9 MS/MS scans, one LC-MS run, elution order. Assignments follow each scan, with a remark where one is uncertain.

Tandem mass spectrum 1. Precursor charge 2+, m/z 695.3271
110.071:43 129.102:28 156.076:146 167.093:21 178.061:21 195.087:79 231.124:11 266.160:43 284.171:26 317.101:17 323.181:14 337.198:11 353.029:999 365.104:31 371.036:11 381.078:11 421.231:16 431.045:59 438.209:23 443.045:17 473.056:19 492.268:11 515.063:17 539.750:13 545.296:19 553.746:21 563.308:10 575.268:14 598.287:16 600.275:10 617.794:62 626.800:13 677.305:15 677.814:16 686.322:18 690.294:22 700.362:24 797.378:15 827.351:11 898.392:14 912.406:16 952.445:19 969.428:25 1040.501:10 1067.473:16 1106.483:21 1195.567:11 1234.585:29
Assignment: GHKDHDHAAHKH
Reliability: 0.99
Formula: C58H84N24O17 | Error: -3.6 ppm
Ions assigned: 110.07 immonium H, 156.08 y1, 167.09 a2, 195.09 b2, 266.16 y2-H2O, 284.17 y2, 323.18 b3, 337.20 int(AHK), 421.23 y3, 438.21 b4, 492.27 y4, 553.75 b10++, 563.31 y5, 575.27 b5, 598.29 y10++, 617.79 b11++, 686.32 parent-H2O++, 690.29 b6, 700.36 y6, 797.38 y7-H2O, 827.35 b7, 898.39 b8, 952.45 y8, 969.43 b9, 1067.47 y9, 1106.48 b10, 1195.57 y10, 1234.59 b11

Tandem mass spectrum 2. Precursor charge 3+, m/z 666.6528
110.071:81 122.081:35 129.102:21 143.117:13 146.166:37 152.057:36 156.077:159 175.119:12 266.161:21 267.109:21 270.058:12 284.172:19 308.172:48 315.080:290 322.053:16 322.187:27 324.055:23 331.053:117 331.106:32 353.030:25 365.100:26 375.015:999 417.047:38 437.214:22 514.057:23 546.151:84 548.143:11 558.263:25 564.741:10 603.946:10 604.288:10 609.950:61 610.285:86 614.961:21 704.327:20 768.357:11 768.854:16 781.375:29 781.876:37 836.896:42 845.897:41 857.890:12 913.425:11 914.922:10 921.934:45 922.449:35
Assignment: AVHEATGHKDHDHAAHKH
Reliability: 0.60
Ions assigned: 110.07 immonium H, 143.12 a2, 156.08 y1, 266.16 y2-H2O, 284.17 y2, 308.17 b3, 437.21 b4, 609.95 y16+++, 610.29 y16+++ isotope, 781.38 y14++, 781.88 y14++ isotope, 836.90 y15-H2O++, 845.90 y15++, 857.89 b16++, 913.43 b17-NH3++, 921.93 b17++

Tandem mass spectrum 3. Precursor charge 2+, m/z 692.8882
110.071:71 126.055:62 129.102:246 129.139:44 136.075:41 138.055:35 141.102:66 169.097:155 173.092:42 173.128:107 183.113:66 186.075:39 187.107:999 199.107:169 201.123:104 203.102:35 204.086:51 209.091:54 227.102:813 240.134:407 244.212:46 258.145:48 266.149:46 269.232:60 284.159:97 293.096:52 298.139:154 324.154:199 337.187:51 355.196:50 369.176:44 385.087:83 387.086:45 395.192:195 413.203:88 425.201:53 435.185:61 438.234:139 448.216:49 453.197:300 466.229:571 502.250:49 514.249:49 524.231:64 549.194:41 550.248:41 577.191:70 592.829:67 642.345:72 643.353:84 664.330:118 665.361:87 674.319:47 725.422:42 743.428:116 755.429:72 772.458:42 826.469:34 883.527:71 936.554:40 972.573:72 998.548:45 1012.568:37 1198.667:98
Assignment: VTTAEKIKTPEPA
Reliability: 0.99
Formula: C61H105N15O21 | Error: +0.7 ppm
Ions assigned: 169.10 y2-H2O, 173.13 a2, 183.11 b2-H2O, 187.11 y2, 201.12 b2, 284.16 b3-H2O, 298.14 y3-H2O, 324.15 int(PEP), 355.20 b4-H2O, 395.19 y4-H2O, 413.20 y4, 425.20 int(TPEP), 502.25 b5, 514.25 y5, 592.83 y11++, 642.35 y6, 643.35 y12++, 725.42 b7-H2O, 743.43 b7, 755.43 y7, 883.53 y8, 972.57 b9, 1012.57 y9, 1198.67 b11

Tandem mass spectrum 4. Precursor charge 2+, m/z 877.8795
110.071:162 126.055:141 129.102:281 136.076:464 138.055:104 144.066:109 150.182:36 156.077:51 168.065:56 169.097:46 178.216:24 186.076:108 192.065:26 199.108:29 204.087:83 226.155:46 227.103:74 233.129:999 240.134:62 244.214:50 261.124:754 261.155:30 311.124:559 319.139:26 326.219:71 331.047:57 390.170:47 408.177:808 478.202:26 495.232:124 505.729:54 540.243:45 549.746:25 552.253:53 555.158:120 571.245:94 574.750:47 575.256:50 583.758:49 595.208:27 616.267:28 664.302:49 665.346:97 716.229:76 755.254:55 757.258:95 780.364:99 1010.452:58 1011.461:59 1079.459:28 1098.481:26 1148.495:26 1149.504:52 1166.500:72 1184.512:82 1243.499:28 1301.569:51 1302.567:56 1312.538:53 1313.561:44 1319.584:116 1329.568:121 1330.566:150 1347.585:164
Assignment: KDNHGIDTESSYPYE
Reliability: 0.99
Formula: C75H107N19O30 | Error: +0.8 ppm
Ions assigned: 110.07 immonium H, 136.08 immonium Y, 227.10 b2-NH3, 233.13 int(YP-CO), 261.12 int(YP), 311.12 y2, 390.17 y3-H2O, 408.18 y3, 478.20 b4-NH3, 495.23 b4, 505.73 b9++, 540.24 b10-H2O++, 552.25 b5, 571.25 y4, 583.76 b11-H2O++, 780.36 b7, 1010.45 b9, 1011.46 b9 isotope, 1166.50 b11-H2O, 1184.51 b11, 1319.58 a12, 1329.57 b12-H2O, 1330.57 b12-NH3, 1347.59 b12

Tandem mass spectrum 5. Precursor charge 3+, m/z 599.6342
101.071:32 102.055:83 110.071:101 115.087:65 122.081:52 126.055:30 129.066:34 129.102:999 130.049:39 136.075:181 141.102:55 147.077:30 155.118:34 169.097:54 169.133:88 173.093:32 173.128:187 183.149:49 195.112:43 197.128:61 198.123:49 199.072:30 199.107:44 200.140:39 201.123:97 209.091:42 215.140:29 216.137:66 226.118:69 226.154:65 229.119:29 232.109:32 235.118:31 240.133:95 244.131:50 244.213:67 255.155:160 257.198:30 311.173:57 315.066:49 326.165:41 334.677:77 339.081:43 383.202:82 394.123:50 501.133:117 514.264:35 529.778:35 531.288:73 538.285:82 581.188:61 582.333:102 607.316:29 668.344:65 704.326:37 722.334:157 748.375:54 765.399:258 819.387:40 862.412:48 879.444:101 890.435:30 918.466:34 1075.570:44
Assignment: KSIYDDPVNPHERIN
Reliability: 0.99
Formula: C78H121N23O26 | Error: -2.5 ppm | Protein match: Uncharacterized protein LOC103524647 isoform X1 (LOC103524647, A0A1S3DUM4)
Ions assigned: 102.06 immonium E, 110.07 immonium H, 136.08 immonium Y, 198.12 b2-H2O, 199.11 b2-NH3, 216.14 b2, 229.12 y2-NH3, 311.17 int(PVN), 326.17 y5-NH3++, 334.68 y5++, 383.20 y6++, 394.12 int(YDD), 514.26 y4-NH3, 529.78 y9-NH3++, 531.29 y4, 538.29 y9++, 668.34 y5, 704.33 b6-H2O, 722.33 b6, 748.38 y6-NH3, 765.40 y6, 819.39 b7, 862.41 y7-NH3, 879.44 y7, 1075.57 y9

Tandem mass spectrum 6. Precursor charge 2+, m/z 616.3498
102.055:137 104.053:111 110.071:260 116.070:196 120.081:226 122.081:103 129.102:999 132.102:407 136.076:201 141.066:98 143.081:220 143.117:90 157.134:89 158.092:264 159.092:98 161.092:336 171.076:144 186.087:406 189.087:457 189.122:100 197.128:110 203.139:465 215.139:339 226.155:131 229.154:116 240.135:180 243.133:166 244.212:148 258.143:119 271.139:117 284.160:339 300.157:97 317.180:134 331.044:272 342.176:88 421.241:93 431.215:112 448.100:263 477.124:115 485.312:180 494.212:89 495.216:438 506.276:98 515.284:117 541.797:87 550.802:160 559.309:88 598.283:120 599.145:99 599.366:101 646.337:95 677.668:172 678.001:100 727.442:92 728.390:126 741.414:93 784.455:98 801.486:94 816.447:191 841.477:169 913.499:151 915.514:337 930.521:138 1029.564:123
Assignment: STLEKSLGVNAL
Reliability: 0.99
Formula: C53H94N14O19 | Error: +2.5 ppm | Protein match: Keratin-associated protein 5-3-like (LOC103514453, A0A1S3DA26)
Ions assigned: 102.06 immonium E, 132.10 y1, 161.09 a2, 171.08 b2-H2O, 189.09 b2, 203.14 y2, 240.14 int(SLG-H2O), 258.14 int(SLG), 271.14 int(GVN), 284.16 b3-H2O, 300.16 y3-NH3, 317.18 y3, 342.18 int(GVNA), 431.22 b4, 506.28 b10-H2O++, 515.28 b10++, 541.80 b11-H2O++, 550.80 b11++, 559.31 b5, 646.34 b6, 741.41 b7-H2O, 784.46 y8-NH3, 801.49 y8, 816.45 b8, 913.50 y9-NH3, 915.51 b9, 930.52 y9, 1029.56 b10

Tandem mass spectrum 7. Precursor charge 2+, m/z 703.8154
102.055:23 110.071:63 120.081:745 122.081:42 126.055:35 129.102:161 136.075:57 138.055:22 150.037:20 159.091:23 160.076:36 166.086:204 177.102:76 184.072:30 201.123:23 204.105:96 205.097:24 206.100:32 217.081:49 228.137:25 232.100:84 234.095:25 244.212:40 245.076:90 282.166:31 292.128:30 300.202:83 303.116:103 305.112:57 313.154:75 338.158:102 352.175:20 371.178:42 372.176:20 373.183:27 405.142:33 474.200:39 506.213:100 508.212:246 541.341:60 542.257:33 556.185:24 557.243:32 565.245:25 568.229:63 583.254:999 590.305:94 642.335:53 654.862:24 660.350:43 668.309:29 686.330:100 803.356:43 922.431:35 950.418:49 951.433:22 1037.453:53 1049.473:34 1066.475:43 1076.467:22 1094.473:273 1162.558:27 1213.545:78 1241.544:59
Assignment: DEIDRSSFSGFF
Reliability: 0.99
Formula: C63H87N15O22 | Error: +0.9 ppm
Ions assigned: 102.06 immonium E, 120.08 immonium F, 166.09 y1, 217.08 a2, 245.08 b2, 292.13 int(FSG), 313.15 y2, 803.36 b7, 922.43 a8, 950.42 b8, 1037.45 b9, 1049.47 y9, 1066.48 a10, 1076.47 b10-H2O, 1094.47 b10, 1162.56 y10, 1213.55 a11, 1241.54 b11

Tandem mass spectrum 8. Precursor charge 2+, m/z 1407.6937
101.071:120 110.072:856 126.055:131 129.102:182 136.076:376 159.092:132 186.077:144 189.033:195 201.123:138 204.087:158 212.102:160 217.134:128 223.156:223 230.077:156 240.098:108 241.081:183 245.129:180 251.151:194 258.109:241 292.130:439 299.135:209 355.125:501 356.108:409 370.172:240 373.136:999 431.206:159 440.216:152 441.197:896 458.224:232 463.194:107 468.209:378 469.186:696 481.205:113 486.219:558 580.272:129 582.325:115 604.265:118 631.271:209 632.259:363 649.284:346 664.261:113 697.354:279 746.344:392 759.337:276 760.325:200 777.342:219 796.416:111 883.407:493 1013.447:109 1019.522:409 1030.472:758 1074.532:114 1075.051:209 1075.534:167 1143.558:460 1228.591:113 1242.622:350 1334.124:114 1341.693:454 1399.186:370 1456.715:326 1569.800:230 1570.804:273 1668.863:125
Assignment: QEDIYQPNSAVLDVVIFHRDDNNI
Reliability: 0.99
Formula: C123H188N34O42 | Error: +3.8 ppm | Protein match: Allergen Cr-PI (LOC103514781, A0A1S4EI64)
Ions assigned: 101.07 a1, 110.07 immonium H, 136.08 immonium Y, 212.10 int(PN), 230.08 int(DN), 240.10 b2-H2O, 241.08 b2-NH3, 258.11 b2, 292.13 int(YQ), 299.14 int(PNS), 355.13 b3-H2O, 356.11 b3-NH3, 370.17 int(PNSA), 373.14 b3, 458.22 a4, 468.21 b4-H2O, 486.22 b4, 582.33 int(PNSAVL), 631.27 b5-H2O, 632.26 b5-NH3, 649.28 b5, 746.34 y6, 759.34 b6-H2O, 760.33 b6-NH3, 777.34 b6, 883.41 y7, 1013.45 y8-NH3, 1019.52 y18++, 1030.47 y8, 1143.56 y9, 1242.62 y10, 1341.69 y11, 1399.19 parent-NH3++, 1456.72 y12, 1569.80 y13, 1570.80 y13 isotope, 1668.86 y14

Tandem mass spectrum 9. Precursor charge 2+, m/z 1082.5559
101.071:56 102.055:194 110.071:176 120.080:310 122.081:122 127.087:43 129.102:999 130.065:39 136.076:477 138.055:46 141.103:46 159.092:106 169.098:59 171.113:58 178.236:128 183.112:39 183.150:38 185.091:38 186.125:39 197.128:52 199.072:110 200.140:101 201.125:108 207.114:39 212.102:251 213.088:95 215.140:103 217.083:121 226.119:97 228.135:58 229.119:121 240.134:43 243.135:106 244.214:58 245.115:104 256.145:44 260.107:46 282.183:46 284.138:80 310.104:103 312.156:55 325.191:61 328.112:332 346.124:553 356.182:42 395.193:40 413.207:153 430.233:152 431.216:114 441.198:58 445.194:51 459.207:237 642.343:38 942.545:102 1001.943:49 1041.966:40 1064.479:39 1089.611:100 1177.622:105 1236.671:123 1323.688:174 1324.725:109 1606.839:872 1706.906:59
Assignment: ESEIVPWSFFSVRGLPNLS
Reliability: 0.99
Formula: C101H150N24O29 | Error: -1.3 ppm
Ions assigned: 102.06 a1, 120.08 immonium F, 159.09 immonium W, 171.11 int(GL), 197.13 int(VP), 199.07 b2-H2O, 200.14 int(NL-CO), 201.13 y2-H2O, 212.10 int(PN), 215.14 int(EI-CO), 217.08 b2, 228.14 int(NL), 243.14 int(EI), 256.15 int(PW-CO), 284.14 int(PW), 328.11 b3-H2O, 346.12 b3, 413.21 y4-NH3, 430.23 y4, 431.22 a4, 441.20 b4-H2O, 459.21 b4, 942.55 y9, 1089.61 y10, 1236.67 y11, 1323.69 y12, 1606.84 y14

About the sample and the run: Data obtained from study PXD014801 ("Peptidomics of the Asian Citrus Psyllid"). Material from Diaphorina citri was analysed. The study develops methods to extract endogenous peptides from the Asian citrus psyllid, the insect vector of the bacteria causing Huanglongbing, and describes its native peptidome with a focus on candidate neuropeptides. Phenol, chloroform/methanol and TCA/acetone extraction methods were compared. Enzyme field: none; sample not digested. Data acquired on Orbitrap Fusion Lumos.